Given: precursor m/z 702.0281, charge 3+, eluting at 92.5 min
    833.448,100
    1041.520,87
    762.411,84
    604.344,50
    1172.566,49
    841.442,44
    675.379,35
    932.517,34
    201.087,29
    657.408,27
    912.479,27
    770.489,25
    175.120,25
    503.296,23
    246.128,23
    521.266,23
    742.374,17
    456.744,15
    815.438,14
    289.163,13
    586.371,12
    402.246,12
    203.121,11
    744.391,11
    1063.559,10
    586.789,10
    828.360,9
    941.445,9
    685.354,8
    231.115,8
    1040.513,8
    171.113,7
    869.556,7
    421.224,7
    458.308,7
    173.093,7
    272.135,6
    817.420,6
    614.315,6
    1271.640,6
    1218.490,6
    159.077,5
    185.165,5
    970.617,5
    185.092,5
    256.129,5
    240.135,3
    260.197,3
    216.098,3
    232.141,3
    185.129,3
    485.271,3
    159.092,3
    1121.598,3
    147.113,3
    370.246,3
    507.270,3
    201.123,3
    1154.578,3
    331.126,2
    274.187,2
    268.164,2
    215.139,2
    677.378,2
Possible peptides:
1. KGALDEAGVAEMVASATTLNR, probability 99%
Molecular formula: C87H150N26O32S
Monoisotopic mass: 2103.0630 Da
Precursor error: -0.3 ppm
Matched intensity: 79%
Bonds covered: 17 of 20
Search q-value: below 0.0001
Protein: Selenide, water dikinase (selD, A1B5L3)
Position in protein: 190-210
Taxon: Paracoccus denitrificans
Neutral mass: 2103.062 Da
Order not shown by the fragments: K1-L4
Annotated peaks:
175.120	y1+
289.163	y2+
402.246	y3+
503.296	y4+
604.344	y5+
675.379	y6+
762.411	y7+
833.448	y8+
932.517	y9+
1063.559	y10+
370.246	b4+
485.271	b5+
614.315	b6+
685.354	b7+
742.374	b8+
841.442	b9+
421.224	b9++
912.479	b10+
456.744	b10++
1041.520	b11+
521.266	b11++
1172.566	b12+
586.789	b12++
1271.640	b13+
272.135	y2-NH3+
815.438	y8-H2O+
240.135	b3-NH3+
159.077	int. AS
171.113	int. VA
173.093	int. AT
185.129	int. AL
201.087	int. EA
203.121	int. MV-CO
215.139	int. TL
231.115	int. MV

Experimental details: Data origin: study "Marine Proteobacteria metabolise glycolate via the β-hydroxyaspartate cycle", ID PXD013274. The sample was taken from Paracoccus denitrificans PD1222. The sample: strain: PD1222; material: cells; time: mid-exponential phase; extract: SDS lysate, tryptic peptides (SP3). The enzyme used for digestion was trypsin. The mass spectrometer used for acquisition was Q Exactive.